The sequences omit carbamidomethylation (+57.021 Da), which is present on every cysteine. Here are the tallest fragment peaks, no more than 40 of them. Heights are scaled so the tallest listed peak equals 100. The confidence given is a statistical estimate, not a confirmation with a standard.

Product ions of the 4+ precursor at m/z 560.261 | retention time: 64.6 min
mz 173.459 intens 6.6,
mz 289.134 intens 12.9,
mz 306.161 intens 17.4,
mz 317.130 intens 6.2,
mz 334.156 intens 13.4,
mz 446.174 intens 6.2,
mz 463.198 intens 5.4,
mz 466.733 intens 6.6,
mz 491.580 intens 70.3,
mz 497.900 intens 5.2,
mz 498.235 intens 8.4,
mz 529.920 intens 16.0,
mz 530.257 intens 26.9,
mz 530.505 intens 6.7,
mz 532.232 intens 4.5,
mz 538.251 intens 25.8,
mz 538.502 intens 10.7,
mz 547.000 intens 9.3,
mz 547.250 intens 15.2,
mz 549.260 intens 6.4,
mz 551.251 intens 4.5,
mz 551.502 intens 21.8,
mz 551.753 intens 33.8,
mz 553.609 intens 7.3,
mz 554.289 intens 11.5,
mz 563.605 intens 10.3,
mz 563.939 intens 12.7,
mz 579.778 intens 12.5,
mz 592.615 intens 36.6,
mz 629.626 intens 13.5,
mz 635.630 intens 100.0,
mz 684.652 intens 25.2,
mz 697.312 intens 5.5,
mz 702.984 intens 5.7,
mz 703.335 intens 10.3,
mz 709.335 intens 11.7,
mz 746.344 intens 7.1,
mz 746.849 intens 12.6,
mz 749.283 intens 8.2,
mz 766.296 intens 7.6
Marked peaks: y18^3+ = 635.630, y14^3+ = 491.580, y17^3+ = 592.615, y15^3+ 13C = 530.257, y19^3+ = 684.652, a2 = 306.161, y15^3+ = 529.920, b2 = 334.156, y16^3+ 13C = 563.939, y11^2+ = 579.778, y16^3+ = 563.605, y9^2+ = 466.733, b3 = 463.198, b9-NH3^2+ = 532.232
First choice: WFESTDGRTPETPSGDGSRR
Estimated confidence: good, 90%
Runners-up: none
PTMs: none
Elemental formula: C93H140N30O35
Monoisotopic mass: 2237.0097 Da
Share of listed intensity explained: 56%
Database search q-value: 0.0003
Protein match: TRIO and F-actin-binding protein (Triobp, Q99KW3)
Location: 1639-1658
Species: Mus musculus
Neutral mass: 2237.015 Da

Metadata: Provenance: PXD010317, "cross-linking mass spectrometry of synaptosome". The biological source of the sample is Mus musculus. Sample details: run type: fraction series; strain: C57BL/6; material: cerebellum; extract: synaptosome fraction; treatment: DSSO cross-linking; fraction: SCX fraction 19. The sample was digested using trypsin. The mass spectrometer used was LTQ Orbitrap Elite, with CID as the fragmentation method.